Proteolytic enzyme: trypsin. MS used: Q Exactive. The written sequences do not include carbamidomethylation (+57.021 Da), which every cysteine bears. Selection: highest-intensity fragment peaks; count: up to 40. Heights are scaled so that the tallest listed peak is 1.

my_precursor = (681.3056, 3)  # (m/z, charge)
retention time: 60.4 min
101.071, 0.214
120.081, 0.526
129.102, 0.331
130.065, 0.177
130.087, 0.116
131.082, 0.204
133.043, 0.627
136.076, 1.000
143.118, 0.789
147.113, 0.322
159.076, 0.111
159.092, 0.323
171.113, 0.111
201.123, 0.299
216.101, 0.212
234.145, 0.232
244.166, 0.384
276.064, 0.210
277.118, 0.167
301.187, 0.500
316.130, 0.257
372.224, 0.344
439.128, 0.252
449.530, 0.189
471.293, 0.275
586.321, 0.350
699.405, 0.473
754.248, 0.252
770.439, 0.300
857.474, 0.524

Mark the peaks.
y1 (147.113) | y2 (244.166) | y3 (301.187) | y4 (372.224) | y5 (471.293) | y6 (586.321) | y7 (699.405) | y8 (770.439) | y9 (857.474) | b2 (316.130) | b5 (754.248) | y1-H2O (129.102) | y1-NH3 (130.087) | SA-CO internal (131.082) | VA-CO internal (143.118) | SA internal (159.076) | VA internal (171.113) | IS internal (201.123) | CD internal (276.064) | YCD internal (439.128) | C(cam) immonium (133.043) | Y immonium (136.076) | W immonium (159.092)

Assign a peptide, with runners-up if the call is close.
WEYCDISACSALDVAGPK 99%